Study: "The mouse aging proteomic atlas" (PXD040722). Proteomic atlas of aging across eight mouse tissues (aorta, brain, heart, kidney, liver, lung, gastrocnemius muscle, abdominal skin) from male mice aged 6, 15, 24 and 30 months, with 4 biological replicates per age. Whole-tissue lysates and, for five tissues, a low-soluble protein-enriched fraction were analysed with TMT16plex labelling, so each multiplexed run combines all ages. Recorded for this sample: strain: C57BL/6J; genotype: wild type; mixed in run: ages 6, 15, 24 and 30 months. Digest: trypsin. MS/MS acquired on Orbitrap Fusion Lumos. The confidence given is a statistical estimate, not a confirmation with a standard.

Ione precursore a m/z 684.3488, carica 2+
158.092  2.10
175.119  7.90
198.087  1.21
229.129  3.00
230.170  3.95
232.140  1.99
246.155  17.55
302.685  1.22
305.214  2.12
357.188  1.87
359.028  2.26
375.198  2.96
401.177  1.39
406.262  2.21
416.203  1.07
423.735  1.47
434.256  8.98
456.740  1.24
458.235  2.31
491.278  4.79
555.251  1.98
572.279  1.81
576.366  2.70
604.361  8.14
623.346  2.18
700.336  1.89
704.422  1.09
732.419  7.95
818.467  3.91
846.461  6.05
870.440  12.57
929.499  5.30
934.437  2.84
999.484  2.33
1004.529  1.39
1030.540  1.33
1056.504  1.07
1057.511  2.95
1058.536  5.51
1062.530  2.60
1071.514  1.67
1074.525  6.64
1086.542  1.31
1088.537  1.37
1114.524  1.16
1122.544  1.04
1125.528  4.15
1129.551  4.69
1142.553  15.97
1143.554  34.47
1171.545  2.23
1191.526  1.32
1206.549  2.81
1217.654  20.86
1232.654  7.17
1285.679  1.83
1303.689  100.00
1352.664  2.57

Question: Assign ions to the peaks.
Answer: y1 (175.119); y2 (246.155); y3 (375.198); y8 (934.437); b1 (434.256); b2 (491.278); b3 (604.361); b4 (732.419); b5 (846.461); b7 (1122.544); y1-17 (158.092); y2-17 (229.129); y3-18 (357.188); y4-64 (458.235); y5-64 (572.279); y6-64 (700.336); y8-64 (870.440); b6-64 (929.499); b7-64 (1058.536); a1 (406.262); a3 (576.366); a4 (704.422); a5 (818.467); tag ion (305.214)

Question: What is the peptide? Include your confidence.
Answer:
1. [TMTpro]-EGLQNM[Oxidation]EAR (99%)

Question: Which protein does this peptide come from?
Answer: Stress-induced-phosphoprotein 1 (Stip1, Q60864), residues 110 to 118.

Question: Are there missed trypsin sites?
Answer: The peptide contains none.

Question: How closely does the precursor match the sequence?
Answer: With a calculated m/z of 684.3491, the error comes to -0.4 ppm.

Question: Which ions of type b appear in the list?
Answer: b1, b2, b3, b4, b5 and b7.